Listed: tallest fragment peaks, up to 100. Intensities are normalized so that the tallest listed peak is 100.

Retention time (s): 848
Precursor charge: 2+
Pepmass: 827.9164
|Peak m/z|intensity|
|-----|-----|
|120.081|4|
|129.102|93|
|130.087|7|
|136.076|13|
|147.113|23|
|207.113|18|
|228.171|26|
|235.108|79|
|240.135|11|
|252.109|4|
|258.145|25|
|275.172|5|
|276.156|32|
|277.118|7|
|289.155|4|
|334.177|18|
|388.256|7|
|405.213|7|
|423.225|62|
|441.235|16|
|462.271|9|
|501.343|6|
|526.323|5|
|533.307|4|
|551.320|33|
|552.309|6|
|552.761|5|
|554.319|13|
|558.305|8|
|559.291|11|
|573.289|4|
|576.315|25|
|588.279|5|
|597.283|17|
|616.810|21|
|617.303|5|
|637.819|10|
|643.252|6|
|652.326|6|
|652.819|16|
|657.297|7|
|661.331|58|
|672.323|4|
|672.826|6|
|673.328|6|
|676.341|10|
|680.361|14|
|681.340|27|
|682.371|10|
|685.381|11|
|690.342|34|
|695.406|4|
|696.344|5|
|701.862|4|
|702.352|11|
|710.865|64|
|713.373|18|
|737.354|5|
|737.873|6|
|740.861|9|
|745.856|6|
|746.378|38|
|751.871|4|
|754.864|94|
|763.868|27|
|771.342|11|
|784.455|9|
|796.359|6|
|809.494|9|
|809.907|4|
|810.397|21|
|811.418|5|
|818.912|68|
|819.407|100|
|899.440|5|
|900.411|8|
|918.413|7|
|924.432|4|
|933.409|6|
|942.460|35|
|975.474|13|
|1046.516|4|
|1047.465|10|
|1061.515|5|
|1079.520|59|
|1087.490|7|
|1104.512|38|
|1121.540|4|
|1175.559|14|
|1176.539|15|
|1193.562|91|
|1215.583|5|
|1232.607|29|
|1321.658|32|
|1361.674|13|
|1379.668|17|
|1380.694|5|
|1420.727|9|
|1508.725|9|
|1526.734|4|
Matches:
* YAVKNHDFEKFEK (confidence 0.99)
Chemical formula: C77H111N19O22
Share of listed intensity explained: 84%
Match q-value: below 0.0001
Observed mass: 1653.818 Da
Peak identities: 147.113 is y1, 276.156 is y2, 423.225 is y3, 551.320 is y4, 680.361 is y5, 942.460 is y7, 1079.520 is y8, 1193.562 is y9, 597.283 is y9 2+, 1321.658 is y10, 661.331 is y10 2+, 1420.727 is y11, 710.865 is y11 2+, 746.378 is y12 2+, 235.108 is b2, 334.177 is b3, 462.271 is b4, 576.315 is b5, 713.373 is b6, 975.474 is b8, 1104.512 is b9, 552.761 is b9 2+, 1232.607 is b10, 616.810 is b10 2+, 1379.668 is b11, 690.342 is b11 2+, 1508.725 is b12, 754.864 is b12 2+, 129.102 is y1-H2O, 130.087 is y1-NH3, 258.145 is y2-H2O, 405.213 is y3-H2O, 533.307 is y4-H2O, 1061.515 is y8-H2O, 1175.559 is y9-H2O, 1176.539 is y9-NH3, 588.279 is y9-H2O 2+, 652.326 is y10-H2O 2+, 652.819 is y10-NH3 2+, 701.862 is y11-H2O 2+, 702.352 is y11-NH3 2+, 737.873 is y12-NH3 2+, 558.305 is b5-H2O, 559.291 is b5-NH3, 696.344 is b6-NH3, 810.397 is b7-H2O, 1087.490 is b9-NH3, 1215.583 is b10-NH3, 1361.674 is b11-H2O, 681.340 is b11-H2O 2+, 745.856 is b12-H2O 2+, 207.113 is a2, 685.381 is a6, 818.912 is parent-H2O 2+, 819.407 is parent-NH3 2+, 228.171 is VK internal, 252.109 is NH internal, 277.118 is FE internal, 120.081 is immonium F, 136.076 is immonium Y

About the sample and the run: The study's record names Nitratidesulfovibrio vulgaris str. Hildenborough and Methanococcus maripaludis S2. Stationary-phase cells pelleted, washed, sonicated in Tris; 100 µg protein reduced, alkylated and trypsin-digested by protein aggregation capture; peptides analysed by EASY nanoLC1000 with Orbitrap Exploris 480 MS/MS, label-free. Conditions of this sample: treatment: monoculture; material: whole cells; medium: CCMA medium, anaerobic, 37 °C; time: stationary phase. Digestion enzyme: trypsin. Acquisition details: instrument Orbitrap Exploris 480, fragmentation HCD.